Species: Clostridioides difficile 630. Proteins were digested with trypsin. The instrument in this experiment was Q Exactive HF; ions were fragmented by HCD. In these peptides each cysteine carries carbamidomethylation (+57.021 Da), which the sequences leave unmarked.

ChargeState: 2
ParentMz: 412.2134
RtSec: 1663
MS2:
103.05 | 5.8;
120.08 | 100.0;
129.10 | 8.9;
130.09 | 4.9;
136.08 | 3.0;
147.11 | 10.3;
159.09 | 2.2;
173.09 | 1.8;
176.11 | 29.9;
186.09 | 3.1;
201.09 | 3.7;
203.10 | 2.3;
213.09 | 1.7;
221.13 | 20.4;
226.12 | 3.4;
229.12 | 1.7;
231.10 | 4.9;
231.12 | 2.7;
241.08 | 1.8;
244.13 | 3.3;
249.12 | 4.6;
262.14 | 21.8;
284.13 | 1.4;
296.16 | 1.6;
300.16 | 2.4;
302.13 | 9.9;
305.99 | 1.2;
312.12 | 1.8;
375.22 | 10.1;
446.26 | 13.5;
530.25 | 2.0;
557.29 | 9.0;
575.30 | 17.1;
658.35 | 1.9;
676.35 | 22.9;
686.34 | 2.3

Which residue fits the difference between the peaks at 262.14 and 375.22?
With a residue mass of 113.08, leucine or isoleucine (L/I) matches the gap of 113.08.

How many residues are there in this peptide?
7 amino acid residues.

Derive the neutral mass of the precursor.
822.412 Da, found by subtracting 1.00728 from the m/z and multiplying the difference by 2.

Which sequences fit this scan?
FTEALDK [high]

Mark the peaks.
147.11 (y1), 262.14 (y2), 375.22 (y3), 446.26 (y4), 575.30 (y5), 676.35 (y6), 249.12 (b2), 129.10 (y1-H2O), 130.09 (y1-NH3), 244.13 (y2-H2O), 557.29 (y5-H2O), 658.35 (y6-H2O), 231.12 (b2-H2O), 221.13 (a2), 173.09 (internal EA-CO), 201.09 (internal EA), 203.10 (internal TE-CO), 213.09 (internal TE-H2O), 229.12 (internal LD), 231.10 (internal TE), 300.16 (internal ALD), 302.13 (internal TEA), 120.08 (F immonium)

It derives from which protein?
Spore coat protein (sipL, Q181G7), residues 434 to 440.

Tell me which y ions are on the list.
y1, y2, y3, y4, y5 and y6.